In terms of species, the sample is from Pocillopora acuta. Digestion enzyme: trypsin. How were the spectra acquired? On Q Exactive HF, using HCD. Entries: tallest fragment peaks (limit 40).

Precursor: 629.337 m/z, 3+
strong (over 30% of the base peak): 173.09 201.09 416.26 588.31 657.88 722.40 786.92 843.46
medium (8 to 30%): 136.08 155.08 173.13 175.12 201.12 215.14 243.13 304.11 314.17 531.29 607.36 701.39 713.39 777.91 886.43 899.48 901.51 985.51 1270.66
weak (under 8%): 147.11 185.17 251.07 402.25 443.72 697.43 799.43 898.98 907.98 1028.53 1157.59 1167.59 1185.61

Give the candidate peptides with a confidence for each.
AELEETGRVLSIGDGIAR (0.99)

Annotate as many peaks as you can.
y1 (175.12); y4 (416.26); y5 (531.29); y6 (588.31); y7 (701.39); y9 (901.51); y12(2+) (607.36); y13(2+) (657.88); y14(2+) (722.40); y15(2+) (786.92); y16(2+) (843.46); y17(2+) (907.98); b2 (201.09); b3 (314.17); b8 (886.43); b8(2+) (443.72); b11 (1185.61); y14-18(2+) (713.39); y15-18(2+) (777.91); y17-18(2+) (898.98); b11-18 (1167.59); a2 (173.09); internal-EL-28 (215.14); internal-EL (243.13); y17-18(2+)+i (899.48)

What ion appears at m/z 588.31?
m/z 588.31 corresponds to y6, i.e. the last 6 residues (GDGIAR), charge 1+.

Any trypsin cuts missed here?
The missed-cleavage count is 1, with no cut after R8.

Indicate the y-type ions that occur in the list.
y1, y4, y5, y6, y7, y9, y12, y13, y14, y15, y16 and y17.

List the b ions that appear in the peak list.
b2, b3, b8 and b11.